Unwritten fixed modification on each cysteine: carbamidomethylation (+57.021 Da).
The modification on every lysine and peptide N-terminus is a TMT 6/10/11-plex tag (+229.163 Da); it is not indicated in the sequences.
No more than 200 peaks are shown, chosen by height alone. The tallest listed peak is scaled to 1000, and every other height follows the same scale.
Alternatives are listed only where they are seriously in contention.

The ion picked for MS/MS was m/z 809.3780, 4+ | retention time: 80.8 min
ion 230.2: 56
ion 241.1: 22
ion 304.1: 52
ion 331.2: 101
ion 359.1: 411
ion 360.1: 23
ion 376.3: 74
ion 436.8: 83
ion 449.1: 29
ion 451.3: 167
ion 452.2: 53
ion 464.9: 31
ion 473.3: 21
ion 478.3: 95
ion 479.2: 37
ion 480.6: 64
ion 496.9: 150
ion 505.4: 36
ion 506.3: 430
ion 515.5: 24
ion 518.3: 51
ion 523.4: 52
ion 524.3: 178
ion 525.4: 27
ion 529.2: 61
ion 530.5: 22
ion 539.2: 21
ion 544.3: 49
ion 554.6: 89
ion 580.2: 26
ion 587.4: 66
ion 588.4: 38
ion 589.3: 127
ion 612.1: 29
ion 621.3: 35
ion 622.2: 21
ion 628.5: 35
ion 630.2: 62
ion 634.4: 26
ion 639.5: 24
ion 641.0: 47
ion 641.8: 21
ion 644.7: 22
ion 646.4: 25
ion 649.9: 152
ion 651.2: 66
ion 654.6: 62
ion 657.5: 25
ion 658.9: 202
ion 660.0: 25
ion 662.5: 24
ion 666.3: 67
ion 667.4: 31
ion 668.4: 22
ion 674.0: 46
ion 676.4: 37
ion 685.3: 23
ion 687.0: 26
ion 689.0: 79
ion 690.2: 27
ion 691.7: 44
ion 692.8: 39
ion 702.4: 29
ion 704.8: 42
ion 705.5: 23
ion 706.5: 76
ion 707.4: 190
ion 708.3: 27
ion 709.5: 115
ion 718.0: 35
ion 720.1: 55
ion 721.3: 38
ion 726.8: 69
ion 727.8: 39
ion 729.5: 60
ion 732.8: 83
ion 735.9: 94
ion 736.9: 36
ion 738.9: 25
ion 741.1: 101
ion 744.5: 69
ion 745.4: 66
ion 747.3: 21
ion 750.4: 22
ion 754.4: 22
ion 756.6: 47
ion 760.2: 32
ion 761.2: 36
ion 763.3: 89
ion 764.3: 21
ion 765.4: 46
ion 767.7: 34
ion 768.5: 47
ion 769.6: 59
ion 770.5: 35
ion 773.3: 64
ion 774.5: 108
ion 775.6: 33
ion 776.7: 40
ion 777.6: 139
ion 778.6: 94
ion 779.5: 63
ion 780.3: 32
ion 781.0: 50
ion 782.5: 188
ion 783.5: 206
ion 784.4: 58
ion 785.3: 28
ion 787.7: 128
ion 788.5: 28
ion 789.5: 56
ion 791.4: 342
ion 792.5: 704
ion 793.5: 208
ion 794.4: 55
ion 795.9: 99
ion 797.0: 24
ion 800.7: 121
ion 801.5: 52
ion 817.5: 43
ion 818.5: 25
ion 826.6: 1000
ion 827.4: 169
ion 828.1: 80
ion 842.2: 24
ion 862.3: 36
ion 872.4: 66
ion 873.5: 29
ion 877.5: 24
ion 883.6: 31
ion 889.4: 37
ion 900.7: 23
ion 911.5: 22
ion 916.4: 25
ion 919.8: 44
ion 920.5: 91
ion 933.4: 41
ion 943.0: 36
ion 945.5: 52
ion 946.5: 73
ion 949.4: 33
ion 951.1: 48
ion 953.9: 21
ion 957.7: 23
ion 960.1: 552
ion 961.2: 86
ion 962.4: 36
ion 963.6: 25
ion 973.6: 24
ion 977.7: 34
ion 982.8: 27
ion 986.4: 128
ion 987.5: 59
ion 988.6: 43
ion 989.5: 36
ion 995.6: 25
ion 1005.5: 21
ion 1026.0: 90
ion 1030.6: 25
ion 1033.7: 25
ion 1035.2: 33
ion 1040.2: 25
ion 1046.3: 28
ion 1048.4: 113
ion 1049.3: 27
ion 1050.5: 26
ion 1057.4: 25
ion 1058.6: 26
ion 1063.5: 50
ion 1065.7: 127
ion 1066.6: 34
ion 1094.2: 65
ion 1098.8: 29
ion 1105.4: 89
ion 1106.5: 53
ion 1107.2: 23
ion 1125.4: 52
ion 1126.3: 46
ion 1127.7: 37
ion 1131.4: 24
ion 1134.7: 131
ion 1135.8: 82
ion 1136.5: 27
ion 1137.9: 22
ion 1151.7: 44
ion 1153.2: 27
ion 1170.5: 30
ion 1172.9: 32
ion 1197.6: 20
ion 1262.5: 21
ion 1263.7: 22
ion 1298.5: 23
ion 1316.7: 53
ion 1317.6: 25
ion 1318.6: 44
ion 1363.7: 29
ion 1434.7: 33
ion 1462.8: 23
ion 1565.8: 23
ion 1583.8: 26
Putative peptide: GTGGSTGDADGPGGPGIPDGPGGNAGGPGEAGATGGR
Conf.: 90%
Other contenders: none
Modifications: only the fixed ones
Molecular formula: C127[13C]4H205N42[15N]O53
Precursor mass error: +1.7 ppm
Explained intensity: 28%
Cleavages seen: 12 of 36
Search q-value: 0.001
Annotation: y20 2+ = 826.6, b17 2+ = 792.5, y23 2+ = 960.1, b14 2+ = 658.9, b15 2+ = 707.4, y12 = 986.4, y7 or b5 = 589.3, y26 2+ = 1065.7, b10 = 1048.4, b16 2+ = 735.9, b11 = 1105.4, y10 2+ = 436.8, y10 = 872.4, y12 13C = 987.5, b14 = 1316.7, b11 13C = 1106.5, y6 = 518.3, b9 = 933.4, b8 = 862.3, y10 13C = 873.5, b10 13C = 1049.3, b17 = 1583.8, b14 13C = 1317.6, b7 = 747.3

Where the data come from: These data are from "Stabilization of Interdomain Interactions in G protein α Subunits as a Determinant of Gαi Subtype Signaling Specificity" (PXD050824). organism=Homo sapiens. Enzymatic digestion was performed using trypsin. Fragmentation by CID; spectra measured on Orbitrap Fusion. The fragment scans are low resolution (about ±0.5 m/z).